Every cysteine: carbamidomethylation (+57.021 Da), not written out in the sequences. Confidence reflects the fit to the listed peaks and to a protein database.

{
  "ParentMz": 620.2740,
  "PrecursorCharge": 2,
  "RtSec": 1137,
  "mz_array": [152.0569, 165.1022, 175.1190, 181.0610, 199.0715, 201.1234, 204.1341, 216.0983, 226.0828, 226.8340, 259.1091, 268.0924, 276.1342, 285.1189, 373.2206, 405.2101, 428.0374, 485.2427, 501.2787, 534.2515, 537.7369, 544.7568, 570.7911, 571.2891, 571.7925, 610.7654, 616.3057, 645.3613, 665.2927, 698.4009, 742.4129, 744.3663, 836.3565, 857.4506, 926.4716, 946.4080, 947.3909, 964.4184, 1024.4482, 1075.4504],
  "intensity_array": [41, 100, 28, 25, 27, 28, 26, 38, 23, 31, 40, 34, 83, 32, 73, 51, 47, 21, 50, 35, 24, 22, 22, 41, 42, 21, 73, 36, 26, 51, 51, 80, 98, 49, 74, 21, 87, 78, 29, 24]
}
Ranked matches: {"FQQGNMESNGK": "high"}
Elemental formula: C50H78N16O19S
Monoisotopic mass: 1238.5350 Da
Explained intensity: 33%
Backbone bonds with an ion: 6 of 10
Taxon: Escherichia coli
Observed mass: 1238.533 Da
Residues whose order the peaks leave open: F1-Q2, G4-N5, S8-N9, G10-K11
Ions assigned:
| m/z | ion |
|---|---|
| 204.13 | y2 |
| 405.21 | y4 |
| 534.25 | y5 |
| 665.29 | y6 |
| 836.36 | y8 |
| 964.42 | y9 |
| 276.13 | b2 |
| 946.41 | y9-H2O |
| 947.39 | y9-NH3 |
| 1075.45 | y10-NH3 |
| 537.74 | y10-H2O²⁺ |
| 259.11 | b2-NH3 |

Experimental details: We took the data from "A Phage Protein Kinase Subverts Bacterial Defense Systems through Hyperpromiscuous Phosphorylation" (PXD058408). The sample was sourced from Escherichia coli. The sample: material: cells. Digest: trypsin. Tandem mass spectra were obtained by HCD.